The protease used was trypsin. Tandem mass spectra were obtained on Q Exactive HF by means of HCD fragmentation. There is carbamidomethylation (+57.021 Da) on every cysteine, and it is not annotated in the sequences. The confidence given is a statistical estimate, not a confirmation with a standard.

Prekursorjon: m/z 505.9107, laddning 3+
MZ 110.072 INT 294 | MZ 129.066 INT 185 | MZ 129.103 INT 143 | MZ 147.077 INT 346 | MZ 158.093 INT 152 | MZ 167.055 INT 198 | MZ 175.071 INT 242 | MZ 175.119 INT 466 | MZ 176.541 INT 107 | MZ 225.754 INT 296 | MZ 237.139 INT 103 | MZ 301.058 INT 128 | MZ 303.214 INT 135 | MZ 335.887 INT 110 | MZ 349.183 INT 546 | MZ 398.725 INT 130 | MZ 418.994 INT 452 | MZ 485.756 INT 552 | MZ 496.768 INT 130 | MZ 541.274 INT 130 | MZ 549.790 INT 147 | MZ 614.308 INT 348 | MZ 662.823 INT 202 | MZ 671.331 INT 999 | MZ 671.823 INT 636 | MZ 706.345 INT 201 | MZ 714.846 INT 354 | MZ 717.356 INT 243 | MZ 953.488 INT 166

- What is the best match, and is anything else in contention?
  SSNEQPRGPVDSSR
Match confidence: confident, 99%
Alternatives: none found

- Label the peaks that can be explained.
    147.08 a2+
  158.09 y1-NH3+
  175.07 b2+
  175.12 y1+
  349.18 y3+
  485.76 y9++
  541.27 y10-NH3++
  549.79 y10++
  614.31 y11++
  662.82 y12-NH3++
  671.33 y12++
  714.85 y13++
  717.36 y7+
  953.49 y9-NH3+

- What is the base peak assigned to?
  Peak at m/z 671.331, assigned y12++: the last 12 residues (NEQPRGPVDSSR), charge 2+.

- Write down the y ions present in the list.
  y1, y3, y7, y9, y10, y11, y12 and y13.

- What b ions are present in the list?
  b2.

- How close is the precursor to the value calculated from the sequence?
  The m/z should be 505.9097 in theory, so the error is +1.9 ppm.